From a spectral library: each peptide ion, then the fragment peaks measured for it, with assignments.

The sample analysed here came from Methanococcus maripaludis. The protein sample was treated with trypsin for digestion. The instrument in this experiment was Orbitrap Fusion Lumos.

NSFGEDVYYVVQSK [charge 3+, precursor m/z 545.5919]
120.080	249	Imm-F
129.101	81	y1-H2O
136.075	999	Imm-Y
147.112	76	y1
174.087	50	a2
175.118	48	?
175.143	45	?
187.071	43	internal GE
187.107	50	?
202.081	55	b2
216.097	45	internal QS
228.133	71	internal VQ
233.164	129	?
234.144	167	y2
235.143	125	internal VY-CO
260.196	47	?
263.138	88	internal VY
299.138	101	internal YY-CO
302.098	60	internal GED
327.133	60	internal YY
331.140	50	b3-H2O
344.193	94	y3-H2O
345.176	123	y3-NH3
349.149	61	b3
362.203	190	y3
415.218	152	?
426.200	43	internal VYY
449.167	96	internal FGED
461.271	391	y4
518.190	43	b5-NH3
560.339	440	y5
632.229	43	b6-H2O
650.240	99	b6
723.401	485	y6
731.299	58	b7-H2O
732.284	71	b7-NH3
749.311	67	b7
829.428	180	?
830.479	114	?
886.466	175	y7
ID confidence: 0.99

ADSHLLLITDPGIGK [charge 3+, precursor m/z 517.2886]
129.101	60	y1-H2O
147.112	46	y1
155.081	95	internal PG
175.118	45	?
199.180	52	?
201.122	65	?
204.133	152	y2
217.081	69	internal TD
236.149	104	y5^2
262.139	79	?
268.165	74	internal PGI
305.170	75	?
317.217	51	y3
325.187	54	internal PGIG
338.181	44	internal SHL
343.197	42	?
361.712	58	?
371.155	37	internal TDPG
372.151	58	?
374.238	81	y4
402.245	49	?
411.162	87	b4
447.219	54	?
453.281	63	?
471.291	999	y5
484.238	47	?
496.250	87	a5
500.246	44	?
524.245	266	b5
566.290	42	?
586.318	102	y6
609.333	75	a6
619.318	39	b6-H2O
637.329	462	b6
679.375	51	?
687.366	340	y7
722.417	66	a7
750.412	489	b7
800.449	89	y8
863.495	58	b8
ID confidence: 0.99

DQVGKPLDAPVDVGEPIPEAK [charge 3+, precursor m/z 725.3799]
118.456	79	?
120.080	116	?
129.101	183	y1-H2O
133.060	127	?
133.085	110	?
147.112	135	y1
149.226	291	?
149.235	199	?
149.259	267	?
149.269	219	?
157.644	90	?
178.325	99	?
183.178	94	?
186.123	91	internal GK
210.026	131	?
218.149	283	y2
227.067	105	b2-NH3
227.100	132	internal EP
238.018	92	?
241.222	105	?
244.092	509	b2
251.368	116	?
298.139	137	internal PEA
312.155	331	internal PVD
329.470	127	?
343.161	107	b3
444.244	999	y4
447.362	125	?
500.709	105	?
648.335	164	?
654.381	502	y6
716.351	170	?
840.441	448	y8
924.469	525	b9
939.533	163	?
1054.539	345	y10
1120.109	117	?
1235.604	206	b12
1840.533	129	?
1970.331	129	?
ID confidence: 0.99